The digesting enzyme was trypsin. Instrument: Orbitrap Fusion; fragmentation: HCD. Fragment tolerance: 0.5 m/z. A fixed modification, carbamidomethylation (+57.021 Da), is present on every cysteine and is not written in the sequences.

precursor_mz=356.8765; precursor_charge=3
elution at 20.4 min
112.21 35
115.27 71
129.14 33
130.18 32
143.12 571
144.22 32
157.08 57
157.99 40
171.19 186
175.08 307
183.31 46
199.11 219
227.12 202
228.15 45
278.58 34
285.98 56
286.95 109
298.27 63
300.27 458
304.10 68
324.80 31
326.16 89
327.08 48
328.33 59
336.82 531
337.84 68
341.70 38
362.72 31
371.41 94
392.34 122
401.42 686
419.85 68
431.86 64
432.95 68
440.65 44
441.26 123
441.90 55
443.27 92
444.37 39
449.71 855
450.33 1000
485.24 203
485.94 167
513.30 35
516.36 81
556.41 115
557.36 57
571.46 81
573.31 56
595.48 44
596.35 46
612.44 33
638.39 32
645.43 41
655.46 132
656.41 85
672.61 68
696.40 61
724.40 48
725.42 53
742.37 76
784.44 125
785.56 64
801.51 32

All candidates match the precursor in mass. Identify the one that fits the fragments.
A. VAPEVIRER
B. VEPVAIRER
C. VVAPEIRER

Answer: A
The counts of b and y ions that match are 11 for A, 6 for B and 6 for C.

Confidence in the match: almost certain
Identified fragments:
ion	m/z
a2	143.12
b2	171.19
y1	175.08
b4++	199.11
y4++ or y2-NH3	286.95
y7+++	300.27
y2	304.10
y5++	336.82
y6-H2O++	392.34
y6++	401.42
y3-NH3	443.27
y7++	449.71
y8++	485.24
y4-NH3	556.41
y4-NH3 isotope	557.36
y4	573.31
y5-NH3	655.46
y6-NH3	784.44
y6-NH3 isotope	785.56
y6	801.51